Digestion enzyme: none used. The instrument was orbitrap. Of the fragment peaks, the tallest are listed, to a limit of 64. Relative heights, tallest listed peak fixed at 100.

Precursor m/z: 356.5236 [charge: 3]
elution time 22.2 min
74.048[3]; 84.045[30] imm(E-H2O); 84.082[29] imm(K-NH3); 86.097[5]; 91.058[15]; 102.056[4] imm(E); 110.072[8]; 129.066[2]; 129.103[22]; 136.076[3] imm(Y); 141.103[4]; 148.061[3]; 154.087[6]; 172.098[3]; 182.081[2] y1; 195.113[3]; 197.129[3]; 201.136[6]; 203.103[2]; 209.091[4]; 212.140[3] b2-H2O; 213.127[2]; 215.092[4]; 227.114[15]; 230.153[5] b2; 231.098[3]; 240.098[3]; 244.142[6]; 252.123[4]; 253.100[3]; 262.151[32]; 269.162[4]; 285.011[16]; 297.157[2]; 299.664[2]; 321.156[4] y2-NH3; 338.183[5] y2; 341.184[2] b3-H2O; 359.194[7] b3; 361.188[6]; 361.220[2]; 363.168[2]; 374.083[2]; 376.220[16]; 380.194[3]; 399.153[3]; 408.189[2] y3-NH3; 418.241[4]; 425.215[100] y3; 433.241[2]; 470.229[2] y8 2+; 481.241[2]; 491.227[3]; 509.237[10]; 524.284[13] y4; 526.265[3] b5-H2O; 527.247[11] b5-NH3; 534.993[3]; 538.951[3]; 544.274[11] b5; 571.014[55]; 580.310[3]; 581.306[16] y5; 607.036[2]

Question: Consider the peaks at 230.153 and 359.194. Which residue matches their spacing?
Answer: Observed difference: 129.041. Matching residue: glutamate (E). Residue mass: 129.043.

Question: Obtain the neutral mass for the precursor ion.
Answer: That works out to 1066.549 Da: (m/z − 1.00728) × 3.

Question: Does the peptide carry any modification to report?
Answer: No.

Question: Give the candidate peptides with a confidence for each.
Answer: KTEQGVSRY, 99%

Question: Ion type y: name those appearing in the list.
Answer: y1, y2, y3, y4, y5 and y8.

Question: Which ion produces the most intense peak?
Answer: The ion y3 gives the peak at m/z 425.215; it corresponds to the last 3 residues (SRY), charge 1+.

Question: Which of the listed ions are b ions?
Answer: b2, b3 and b5.

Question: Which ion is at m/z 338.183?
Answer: Assignment for m/z 338.183: y2, i.e. the last 2 residues (RY), charge 1+.